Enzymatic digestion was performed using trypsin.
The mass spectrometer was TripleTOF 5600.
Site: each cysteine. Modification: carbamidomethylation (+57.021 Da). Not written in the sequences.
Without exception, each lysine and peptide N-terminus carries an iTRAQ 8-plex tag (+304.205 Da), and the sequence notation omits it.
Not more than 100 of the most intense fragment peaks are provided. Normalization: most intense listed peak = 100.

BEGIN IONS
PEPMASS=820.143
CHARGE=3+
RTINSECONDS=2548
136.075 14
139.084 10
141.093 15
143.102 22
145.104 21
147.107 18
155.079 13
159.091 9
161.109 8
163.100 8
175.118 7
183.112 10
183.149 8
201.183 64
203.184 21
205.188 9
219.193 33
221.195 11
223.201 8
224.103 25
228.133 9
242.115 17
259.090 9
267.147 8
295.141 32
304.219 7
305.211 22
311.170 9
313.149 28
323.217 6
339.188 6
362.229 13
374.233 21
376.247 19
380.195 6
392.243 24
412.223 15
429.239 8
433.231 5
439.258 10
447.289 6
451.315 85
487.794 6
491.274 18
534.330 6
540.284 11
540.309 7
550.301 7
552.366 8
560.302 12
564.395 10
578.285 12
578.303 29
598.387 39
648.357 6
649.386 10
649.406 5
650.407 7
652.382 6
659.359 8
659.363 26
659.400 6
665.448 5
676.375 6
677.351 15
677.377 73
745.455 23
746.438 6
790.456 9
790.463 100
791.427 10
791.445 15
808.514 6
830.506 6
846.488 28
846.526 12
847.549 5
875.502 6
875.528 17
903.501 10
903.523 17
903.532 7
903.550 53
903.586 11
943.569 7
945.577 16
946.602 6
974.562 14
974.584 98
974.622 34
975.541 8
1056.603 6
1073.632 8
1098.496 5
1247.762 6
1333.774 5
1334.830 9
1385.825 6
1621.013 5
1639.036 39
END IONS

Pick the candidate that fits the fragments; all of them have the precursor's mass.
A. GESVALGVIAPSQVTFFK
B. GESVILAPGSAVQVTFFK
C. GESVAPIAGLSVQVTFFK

Choice B (GESVILAPGSAVQVTFFK). b and y ion matches: 10 for A, 13 for B and 10 for C.

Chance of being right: 0.99
Identified fragments:
m/z 451.315: y1 +K
m/z 598.387: y2 +F
m/z 745.455: y3 +F
m/z 846.488: y4 +T
m/z 945.577: y5 +V
m/z 1073.632: y6 +Q
m/z 362.229: b1 +G
m/z 491.274: b2 +E
m/z 578.303: b3 +S
m/z 677.377: b4 +V
m/z 790.463: b5 +I
m/z 903.550: b6 +L
m/z 974.584: b7 +A
m/z 1056.603: y6-NH3
m/z 560.302: b3-H2O
m/z 659.363: b4-H2O
m/z 649.386: a4
m/z 224.103: int PGS-H2O
m/z 242.115: int PGS
m/z 313.149: int APGS
m/z 305.211: whole tag